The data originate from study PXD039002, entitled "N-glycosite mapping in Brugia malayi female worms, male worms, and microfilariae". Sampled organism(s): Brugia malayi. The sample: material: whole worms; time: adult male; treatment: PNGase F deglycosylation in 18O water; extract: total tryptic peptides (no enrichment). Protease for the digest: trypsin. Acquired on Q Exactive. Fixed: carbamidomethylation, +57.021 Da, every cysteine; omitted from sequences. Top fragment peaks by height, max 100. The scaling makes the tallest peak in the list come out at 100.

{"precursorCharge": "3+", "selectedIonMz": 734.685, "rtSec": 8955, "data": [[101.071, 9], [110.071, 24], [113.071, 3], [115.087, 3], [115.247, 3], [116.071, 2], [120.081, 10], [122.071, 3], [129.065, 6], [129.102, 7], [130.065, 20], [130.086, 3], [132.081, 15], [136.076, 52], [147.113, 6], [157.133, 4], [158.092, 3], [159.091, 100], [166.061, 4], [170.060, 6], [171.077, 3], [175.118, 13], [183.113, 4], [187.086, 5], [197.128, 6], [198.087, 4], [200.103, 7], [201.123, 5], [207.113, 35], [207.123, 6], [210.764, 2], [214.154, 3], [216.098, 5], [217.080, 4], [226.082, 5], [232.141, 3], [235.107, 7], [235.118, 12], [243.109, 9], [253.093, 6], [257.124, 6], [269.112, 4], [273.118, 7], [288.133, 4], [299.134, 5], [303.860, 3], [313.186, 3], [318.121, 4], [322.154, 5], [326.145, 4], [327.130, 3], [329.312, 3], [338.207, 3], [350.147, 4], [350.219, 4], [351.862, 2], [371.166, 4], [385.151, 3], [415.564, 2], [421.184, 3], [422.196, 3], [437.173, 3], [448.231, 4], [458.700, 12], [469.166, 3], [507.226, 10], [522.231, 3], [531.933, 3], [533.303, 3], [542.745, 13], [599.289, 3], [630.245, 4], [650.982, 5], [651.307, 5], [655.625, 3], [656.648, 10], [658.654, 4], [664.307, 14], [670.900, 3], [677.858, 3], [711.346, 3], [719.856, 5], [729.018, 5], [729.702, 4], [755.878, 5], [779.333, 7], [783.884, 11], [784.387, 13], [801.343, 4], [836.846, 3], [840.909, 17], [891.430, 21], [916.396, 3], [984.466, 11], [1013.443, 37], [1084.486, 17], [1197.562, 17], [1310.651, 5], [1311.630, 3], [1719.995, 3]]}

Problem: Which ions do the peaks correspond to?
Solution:
| m/z | ion |
|---|---|
| 175.118 | y1 |
| 448.231 | y3 |
| 664.307 | y5 |
| 779.333 | y6 |
| 916.396 | y7 |
| 458.700 | y7++ |
| 1013.443 | y8 |
| 507.226 | y8++ |
| 1084.486 | y9 |
| 542.745 | y9++ |
| 1197.562 | y10 |
| 599.289 | y10++ |
| 1310.651 | y11 |
| 719.856 | y12++ |
| 783.884 | y14++ |
| 840.909 | y15++ |
| 891.430 | y16++ |
| 984.466 | y17++ |
| 656.648 | y17+++ |
| 235.107 | b2 |
| 421.184 | b3 |
| 522.231 | b4 |
| 158.092 | y1-NH3 |
| 318.121 | y2-NH3 |
| 711.346 | y12-NH3++ |
| 207.113 | a2 |
| 129.065 | int. GA |
| 198.087 | int. TN-H2O |
| 200.103 | int. AQ |
| 207.123 | int. PH-CO |
| 216.098 | int. TN |
| 217.080 | int. SE |
| 235.118 | int. PH |
| 243.109 | int. NGA |
| 253.093 | int. HD |
| 257.124 | int. GAQ |
| 273.118 | int. TNG |
| 288.133 | int. WT |
| 313.186 | int. AQI |
| 322.154 | int. YW-CO |
| 350.147 | int. YW |
| 371.166 | int. NGAQ |
| 437.173 | int. PHDS |
| 469.166 | int. HDSE |
| 101.071 | imm(Q) |
| 110.071 | imm(H) |
| 136.076 | imm(Y) |
| 159.091 | imm(W) |
| 784.387 | y14++ isotope |

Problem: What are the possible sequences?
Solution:
1. AYWTNGAQILAPHDSEICR: 99%